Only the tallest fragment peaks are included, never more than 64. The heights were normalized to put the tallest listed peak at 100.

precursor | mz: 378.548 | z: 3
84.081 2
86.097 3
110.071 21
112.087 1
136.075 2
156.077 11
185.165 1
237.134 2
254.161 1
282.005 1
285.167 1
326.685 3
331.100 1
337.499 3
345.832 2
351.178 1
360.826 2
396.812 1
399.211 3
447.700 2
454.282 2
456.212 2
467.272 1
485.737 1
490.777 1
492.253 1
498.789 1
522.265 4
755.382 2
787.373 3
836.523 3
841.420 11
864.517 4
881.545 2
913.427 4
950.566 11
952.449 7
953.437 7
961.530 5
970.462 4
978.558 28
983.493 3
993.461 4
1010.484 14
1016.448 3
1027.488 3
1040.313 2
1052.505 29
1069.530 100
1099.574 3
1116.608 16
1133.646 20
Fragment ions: 86.097 L/I immonium, 110.071 H immonium, 112.087 R-NH3 immonium, 156.077 y(1)+, 285.167 b(2)+, 326.685 b(5)++, 351.178 y(3)-H2O+, 399.211 b(3)+, 836.523 a(7)+, 864.517 b(7)+, 950.566 a(8)+, 961.530 b(8)-NH3+, 978.558 b(8)+
Candidate: RQNPRIVNH, probability 0.99
Mods: none
Elemental formula: C47H80N20O13
Calculated mass: 1132.6214 Da
Bond coverage: 5 of 8
Taxon: Homo sapiens
Precursor neutral mass: 1132.622 Da
Residues the ladder does not order: R1-Q2, P4-R5, I6-V7

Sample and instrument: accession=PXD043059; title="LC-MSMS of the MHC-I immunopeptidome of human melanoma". The analysed material came from Homo sapiens. The experiment did not involve protease digestion of the sample. Run on orbitrap.